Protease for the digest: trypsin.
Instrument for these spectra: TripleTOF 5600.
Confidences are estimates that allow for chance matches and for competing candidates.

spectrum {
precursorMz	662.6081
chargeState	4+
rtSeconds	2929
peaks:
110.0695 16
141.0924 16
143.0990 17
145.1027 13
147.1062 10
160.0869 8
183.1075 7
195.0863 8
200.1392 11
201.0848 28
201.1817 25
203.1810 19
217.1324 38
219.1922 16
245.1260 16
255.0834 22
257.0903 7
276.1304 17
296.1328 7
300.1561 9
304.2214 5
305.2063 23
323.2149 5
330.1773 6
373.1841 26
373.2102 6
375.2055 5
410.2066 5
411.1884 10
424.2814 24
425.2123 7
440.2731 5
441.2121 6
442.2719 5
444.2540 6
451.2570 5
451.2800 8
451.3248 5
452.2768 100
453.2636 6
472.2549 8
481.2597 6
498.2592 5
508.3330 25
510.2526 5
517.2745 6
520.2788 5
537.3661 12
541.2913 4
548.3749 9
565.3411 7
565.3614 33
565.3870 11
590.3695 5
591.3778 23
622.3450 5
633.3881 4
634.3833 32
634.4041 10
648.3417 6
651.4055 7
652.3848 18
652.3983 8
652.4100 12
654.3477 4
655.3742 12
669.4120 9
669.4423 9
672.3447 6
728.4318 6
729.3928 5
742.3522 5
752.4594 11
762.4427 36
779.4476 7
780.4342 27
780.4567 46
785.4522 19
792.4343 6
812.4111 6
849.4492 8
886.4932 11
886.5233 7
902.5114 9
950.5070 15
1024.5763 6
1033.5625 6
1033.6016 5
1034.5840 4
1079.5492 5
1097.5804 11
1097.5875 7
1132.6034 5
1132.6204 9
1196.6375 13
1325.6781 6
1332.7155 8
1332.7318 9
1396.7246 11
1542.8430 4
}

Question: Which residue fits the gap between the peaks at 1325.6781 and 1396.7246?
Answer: The residue mass of alanine (A) is 71.0371, which matches the gap of 71.0465.

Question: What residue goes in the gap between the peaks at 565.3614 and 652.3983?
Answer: The spacing of 87.0369 matches serine (S), whose residue mass is 87.0320.

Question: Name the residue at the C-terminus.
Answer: Lysine [K].

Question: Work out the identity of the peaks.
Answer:
m/z 451.3248: y1+
m/z 508.3330: y2+
m/z 655.3742: y3+
m/z 792.4343: y4+
m/z 849.4492: y5+
m/z 950.5070: y6+
m/z 1097.5804: y7+
m/z 1196.6375: y8+
m/z 1325.6781: y9+
m/z 1396.7246: y10+
m/z 812.4111: y12++
m/z 452.2768: b1+
m/z 565.3614: b2+
m/z 652.3983: b3+
m/z 780.4567: b4+
m/z 1024.5763: b6+
m/z 591.3778: y3-CH4SO+
m/z 728.4318: y4-CH4SO+
m/z 785.4522: y5-CH4SO+
m/z 1079.5492: y7-H2O+
m/z 654.3477: y9-H2O++
m/z 1332.7155: y10-CH4SO+
m/z 634.3833: b3-H2O+
m/z 762.4427: b4-H2O+
m/z 424.2814: a1+
m/z 537.3661: a2+
m/z 752.4594: a4+
m/z 296.1328: int(TGH)
m/z 300.1561: int(VAE)
m/z 373.1841: int(QPF)
m/z 375.2055: int(FQV)
m/z 472.2549: int(PFQV)
m/z 110.0695: H immonium

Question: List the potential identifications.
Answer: (+304.21)-FLSQPFQVAEVFTGHM(+15.99)GK(+304.21) (99%)

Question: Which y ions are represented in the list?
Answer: y1, y2, y3, y4, y5, y6, y7, y8, y9, y10 and y12.